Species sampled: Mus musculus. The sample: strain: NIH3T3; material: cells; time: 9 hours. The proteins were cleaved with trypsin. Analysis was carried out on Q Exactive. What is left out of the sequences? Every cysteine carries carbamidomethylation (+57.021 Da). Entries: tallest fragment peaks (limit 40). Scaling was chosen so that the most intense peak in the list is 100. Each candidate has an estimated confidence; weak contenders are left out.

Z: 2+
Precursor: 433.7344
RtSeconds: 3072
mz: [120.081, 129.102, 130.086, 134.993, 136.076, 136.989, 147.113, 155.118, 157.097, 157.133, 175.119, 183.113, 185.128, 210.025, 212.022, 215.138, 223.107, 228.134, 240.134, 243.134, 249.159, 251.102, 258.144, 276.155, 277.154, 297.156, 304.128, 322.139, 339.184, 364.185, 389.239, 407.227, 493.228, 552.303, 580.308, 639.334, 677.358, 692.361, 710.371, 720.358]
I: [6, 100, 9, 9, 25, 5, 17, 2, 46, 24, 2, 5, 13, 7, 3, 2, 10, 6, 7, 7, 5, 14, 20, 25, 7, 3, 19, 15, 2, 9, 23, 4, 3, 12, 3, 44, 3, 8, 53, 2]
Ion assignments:
  147.113 y1
  276.155 y2
  389.239 y3
  552.303 y4
  639.334 y5
  710.371 y6
  157.097 b1
  228.134 b2
  720.358 b6
  130.086 y1-NH3
  258.144 y2-H2O
  692.361 y6-H2O
  297.156 b3-H2O
  129.102 a1
  215.138 int. LE-CO
  223.107 int. SY-CO
  243.134 int. LE
  249.159 int. YL-CO
  251.102 int. SY
  277.154 int. YL
  304.128 int. ASY-H2O
  322.139 int. ASY
  364.185 int. SYL
  493.228 int. SYLE
  136.076 imm. Y
ID: [Carbamyl]-LASYLEK
Reliability: probable, 85%
Runners-up: none in contention
PTMs: carbamylation on the N-terminus; Elemental formula: C39H63N9O13; Matched intensity: 84%; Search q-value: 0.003; Protein match: Keratin, type I cuticular Ha5 (Krt35, Q497I4); Protein's organism: Mus musculus; Stretches of unproven order: none